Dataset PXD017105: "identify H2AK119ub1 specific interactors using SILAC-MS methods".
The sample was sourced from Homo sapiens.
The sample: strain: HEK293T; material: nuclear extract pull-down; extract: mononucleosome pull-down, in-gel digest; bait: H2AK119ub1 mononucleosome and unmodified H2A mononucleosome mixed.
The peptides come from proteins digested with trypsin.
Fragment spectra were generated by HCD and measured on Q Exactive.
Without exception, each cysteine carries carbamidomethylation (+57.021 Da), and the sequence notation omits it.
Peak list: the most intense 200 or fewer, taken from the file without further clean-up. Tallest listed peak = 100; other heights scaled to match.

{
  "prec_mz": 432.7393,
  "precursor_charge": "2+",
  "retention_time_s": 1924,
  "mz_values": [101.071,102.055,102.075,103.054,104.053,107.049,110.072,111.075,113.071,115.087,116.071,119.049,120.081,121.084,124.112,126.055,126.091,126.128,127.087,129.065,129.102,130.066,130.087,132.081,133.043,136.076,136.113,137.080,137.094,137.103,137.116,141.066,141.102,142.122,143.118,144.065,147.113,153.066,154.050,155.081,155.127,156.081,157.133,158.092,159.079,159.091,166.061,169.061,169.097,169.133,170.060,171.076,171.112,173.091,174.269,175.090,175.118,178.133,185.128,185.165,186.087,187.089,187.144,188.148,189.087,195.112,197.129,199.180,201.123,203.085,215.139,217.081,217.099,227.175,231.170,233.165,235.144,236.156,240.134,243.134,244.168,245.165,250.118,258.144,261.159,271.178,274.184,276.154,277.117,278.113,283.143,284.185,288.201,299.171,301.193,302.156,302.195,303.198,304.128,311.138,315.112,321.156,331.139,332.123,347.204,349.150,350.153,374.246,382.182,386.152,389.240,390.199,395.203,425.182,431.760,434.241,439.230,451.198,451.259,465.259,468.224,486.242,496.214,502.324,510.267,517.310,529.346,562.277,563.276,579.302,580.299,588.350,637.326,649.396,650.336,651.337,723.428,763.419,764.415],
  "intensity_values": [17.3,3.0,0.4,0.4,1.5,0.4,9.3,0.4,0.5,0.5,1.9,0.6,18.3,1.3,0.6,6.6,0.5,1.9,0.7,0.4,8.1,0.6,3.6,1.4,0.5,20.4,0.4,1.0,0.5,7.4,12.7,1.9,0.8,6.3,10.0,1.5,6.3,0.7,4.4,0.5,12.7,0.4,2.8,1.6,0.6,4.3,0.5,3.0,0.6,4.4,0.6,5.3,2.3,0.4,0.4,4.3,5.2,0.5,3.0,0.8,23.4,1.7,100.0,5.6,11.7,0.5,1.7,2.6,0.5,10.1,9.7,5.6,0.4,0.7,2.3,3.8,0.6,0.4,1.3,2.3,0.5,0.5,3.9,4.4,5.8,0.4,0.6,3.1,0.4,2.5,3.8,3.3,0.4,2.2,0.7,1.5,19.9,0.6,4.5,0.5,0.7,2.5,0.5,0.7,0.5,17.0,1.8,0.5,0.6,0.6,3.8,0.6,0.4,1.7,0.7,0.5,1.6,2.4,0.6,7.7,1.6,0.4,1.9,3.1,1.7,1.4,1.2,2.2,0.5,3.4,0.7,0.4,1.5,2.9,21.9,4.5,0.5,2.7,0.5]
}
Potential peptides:
1) TLANYFK(+8.01) (near certain, 99%)
Modifications: a heavy SILAC label on K7
Chemical formula: C35[13C]6H61N7[15N]2O11
Calculated monoisotopic mass: 863.4633 Da
Precursor error: +0.9 ppm
Matched intensity: 57%
Bond coverage: 6 of 6
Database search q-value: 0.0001
Taxon: Homo sapiens
Precursor neutral mass: 863.464 Da
Peak identities:
155.127: y1
302.195: y2
465.259: y3
579.302: y4
650.336: y5
763.419: y6
215.139: b2
137.116: y1-H2O
284.185: y2-H2O
562.277: y4-NH3
197.129: b2-H2O
187.144: a2
157.133: int(LA-CO)
158.092: int(AN-CO)
185.128: int(LA)
186.087: int(AN)
250.118: int(NY-CO)
278.113: int(NY)
283.143: int(YF-CO)
299.171: int(LAN)
311.138: int(YF)
349.150: int(ANY)
425.182: int(NYF)
120.081: imm F
136.076: imm Y
121.084: imm F 13C
137.080: imm Y 13C
187.089: int(AN) 13C
188.148: a2 13C
303.198: y2 13C
350.153: int(ANY) 13C
563.276: y4-NH3 13C
651.337: y5 13C